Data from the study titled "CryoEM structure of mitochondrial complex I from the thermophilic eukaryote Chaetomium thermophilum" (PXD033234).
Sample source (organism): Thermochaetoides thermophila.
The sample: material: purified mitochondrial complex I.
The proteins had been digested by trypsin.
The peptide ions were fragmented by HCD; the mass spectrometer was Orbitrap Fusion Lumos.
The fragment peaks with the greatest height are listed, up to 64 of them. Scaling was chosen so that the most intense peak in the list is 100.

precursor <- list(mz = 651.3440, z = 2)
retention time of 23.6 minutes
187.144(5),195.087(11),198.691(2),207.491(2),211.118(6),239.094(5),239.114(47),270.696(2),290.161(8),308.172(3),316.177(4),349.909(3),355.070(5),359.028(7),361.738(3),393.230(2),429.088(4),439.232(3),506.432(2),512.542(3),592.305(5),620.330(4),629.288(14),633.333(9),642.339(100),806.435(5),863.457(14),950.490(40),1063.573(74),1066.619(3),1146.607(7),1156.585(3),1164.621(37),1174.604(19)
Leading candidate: HTLSGTITTSQR (firm)
Molecular formula: C53H92N18O20 | Intensity explained: 73% | Bond coverage: 6 of 11 | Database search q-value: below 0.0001
Annotated peaks: 211.12 -> a2; 239.11 -> b2; 439.23 -> b4; 592.31 -> y5; 642.34 -> precursor-H2O 2+; 806.44 -> y7; 863.46 -> y8; 950.49 -> y9; 1063.57 -> y10; 1146.61 -> y11-H2O; 1164.62 -> y11